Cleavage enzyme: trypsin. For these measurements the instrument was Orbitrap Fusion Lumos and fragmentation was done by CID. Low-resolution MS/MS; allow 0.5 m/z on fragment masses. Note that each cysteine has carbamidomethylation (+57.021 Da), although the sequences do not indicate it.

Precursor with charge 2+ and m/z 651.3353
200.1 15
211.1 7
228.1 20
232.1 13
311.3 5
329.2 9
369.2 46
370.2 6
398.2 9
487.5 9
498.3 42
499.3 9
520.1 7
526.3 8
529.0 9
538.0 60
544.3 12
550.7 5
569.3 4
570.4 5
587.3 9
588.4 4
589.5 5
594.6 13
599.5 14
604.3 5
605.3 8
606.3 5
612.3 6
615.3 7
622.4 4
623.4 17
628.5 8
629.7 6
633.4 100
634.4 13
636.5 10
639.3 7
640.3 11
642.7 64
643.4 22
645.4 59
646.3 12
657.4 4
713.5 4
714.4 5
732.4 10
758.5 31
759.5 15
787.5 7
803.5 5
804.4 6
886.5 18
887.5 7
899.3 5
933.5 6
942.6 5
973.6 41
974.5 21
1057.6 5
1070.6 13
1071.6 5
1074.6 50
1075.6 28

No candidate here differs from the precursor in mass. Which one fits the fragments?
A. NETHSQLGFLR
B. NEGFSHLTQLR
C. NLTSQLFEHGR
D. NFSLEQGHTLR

(C)

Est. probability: 99%
Explained peaks: 232.1 y(2), 369.2 y(3), 498.3 y(4), 645.4 y(5), 758.5 y(6), 886.5 y(7), 973.6 y(8), 487.5 y(8)^2, 1074.6 y(9), 538.0 y(9)^2, 594.6 y(10)^2, 228.1 b(2), 329.2 b(3), 544.3 b(5), 657.4 b(6), 804.4 b(7), 933.5 b(8), 1070.6 b(9), 1057.6 y(9)-17, 529.0 y(9)-18^2, 211.1 b(2)-17, 311.3 b(3)-18, 398.2 b(4)-18, 526.3 b(5)-18, 639.3 b(6)-18, 787.5 b(7)-17, 200.1 a(2), 642.7 parent-18^2, 370.2 y(3) M+1, 499.3 y(4) M+1, 646.3 y(5) M+1, 759.5 y(6) M+1, 887.5 y(7) M+1, 974.5 y(8) M+1, 1071.6 b(9) M+1, 1075.6 y(9) M+1